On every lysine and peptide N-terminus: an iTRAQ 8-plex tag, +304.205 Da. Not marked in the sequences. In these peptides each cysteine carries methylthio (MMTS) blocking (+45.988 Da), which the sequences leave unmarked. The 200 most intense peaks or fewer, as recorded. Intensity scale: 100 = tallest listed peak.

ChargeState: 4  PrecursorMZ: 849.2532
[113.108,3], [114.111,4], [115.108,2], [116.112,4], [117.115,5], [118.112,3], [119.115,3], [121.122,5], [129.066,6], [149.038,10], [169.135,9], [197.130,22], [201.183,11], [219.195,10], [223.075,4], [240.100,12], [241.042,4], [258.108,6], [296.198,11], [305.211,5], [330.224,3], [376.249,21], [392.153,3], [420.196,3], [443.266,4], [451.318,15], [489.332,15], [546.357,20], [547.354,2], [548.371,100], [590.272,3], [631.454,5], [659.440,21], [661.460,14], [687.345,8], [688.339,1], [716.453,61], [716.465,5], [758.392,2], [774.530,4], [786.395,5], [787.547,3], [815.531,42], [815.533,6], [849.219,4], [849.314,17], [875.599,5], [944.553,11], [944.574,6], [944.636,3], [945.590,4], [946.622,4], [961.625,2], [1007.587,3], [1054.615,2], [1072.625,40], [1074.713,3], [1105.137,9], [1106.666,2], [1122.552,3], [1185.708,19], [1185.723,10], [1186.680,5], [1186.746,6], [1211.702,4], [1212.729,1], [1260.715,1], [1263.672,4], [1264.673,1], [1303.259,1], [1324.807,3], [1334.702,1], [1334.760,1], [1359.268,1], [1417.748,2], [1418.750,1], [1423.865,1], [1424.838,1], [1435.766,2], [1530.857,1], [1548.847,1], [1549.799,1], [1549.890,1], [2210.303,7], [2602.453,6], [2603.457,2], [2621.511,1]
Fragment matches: y1+ +K (451.318); y2+ +P (548.371); y3+ +L (661.460); y4+ +I (774.530); y5+ +T (875.599); y6+ +A (946.622); y9+ +LHQ (1324.807); y10+ +V (1423.865); y17++ (1105.137); y23++ (1424.838); b1+ +A (376.249); b2+ +L (489.332); b3+ +G (546.357); b4+ +L (659.440); b5+ +G (716.465); b6+ +V (815.531); b7+ +E (944.574); b8+ +Q (1072.625); b9+ +L (1185.708); y22-H2O++ (1359.268); b8-H2O+ (1054.615); b22-H2O+ (2602.453); internal PV-CO (169.135); internal PV (197.130); internal EQ (258.108); internal PVV (296.198); internal PVVF (443.266); intact tag (305.211); reporter ion (113.108); reporter ion (114.111); reporter ion (115.108); reporter ion (116.112); reporter ion (117.115); reporter ion (118.112); reporter ion (119.115); reporter ion (121.122); b22-H2O+ M+1 (2603.457)
Proposed peptide: ALGLGVEQLPVVFEDVVLHQATILPK - 99%
PTMs: only the fixed ones
Chemical formula: C144[13C]14H261N37[15N]2O42
Calculated mass: 3392.9897 Da
Explained intensity: 62%
Bonds covered: 17 of 25
Protein: Fatty acid synthase (FASN, P49327)
Location: 902-927
Protein's organism: Homo sapiens
Residues the ladder does not order: P10-V16, L18-Q20

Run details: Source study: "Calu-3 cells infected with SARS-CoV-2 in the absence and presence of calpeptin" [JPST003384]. The specimen is from Homo sapiens. Recorded for this sample: strain: Calu-3; material: cells. Proteolysis: trypsin. The mass spectrometer was TripleTOF 5600.